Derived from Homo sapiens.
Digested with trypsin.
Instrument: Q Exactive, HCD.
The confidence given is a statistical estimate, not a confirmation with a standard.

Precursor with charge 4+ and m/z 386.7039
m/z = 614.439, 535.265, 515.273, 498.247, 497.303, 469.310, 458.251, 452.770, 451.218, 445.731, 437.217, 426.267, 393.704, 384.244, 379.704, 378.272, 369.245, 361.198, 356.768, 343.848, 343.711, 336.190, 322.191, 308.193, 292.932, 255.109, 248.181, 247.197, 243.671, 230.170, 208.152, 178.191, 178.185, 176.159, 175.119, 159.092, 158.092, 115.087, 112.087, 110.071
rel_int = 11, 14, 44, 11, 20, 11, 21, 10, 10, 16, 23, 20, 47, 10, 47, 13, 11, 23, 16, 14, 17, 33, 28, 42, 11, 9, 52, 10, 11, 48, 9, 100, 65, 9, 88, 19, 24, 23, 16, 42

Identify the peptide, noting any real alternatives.
(+229.16)-RGAEDDRGPWR
Reliability: high
Competing matches: n/a

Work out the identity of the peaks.
112.09 is immonium R-NH3, 158.09 is y1-NH3+, 159.09 is immonium W, 175.12 is y1+, 230.17 is tag ion, 322.19 is b4++, 336.19 is y5++, 343.85 is b7+++, 361.20 is y2+, 379.70 is b5++, 393.70 is y6++, 426.27 is b2-NH3+, 437.22 is b6++, 451.22 is y7++, 458.25 is y3+, 497.30 is b3-NH3+, 498.25 is y4-NH3+, 515.27 is y4+, 535.27 is b8-NH3++

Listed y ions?
y1, y2, y3, y4, y5, y6 and y7.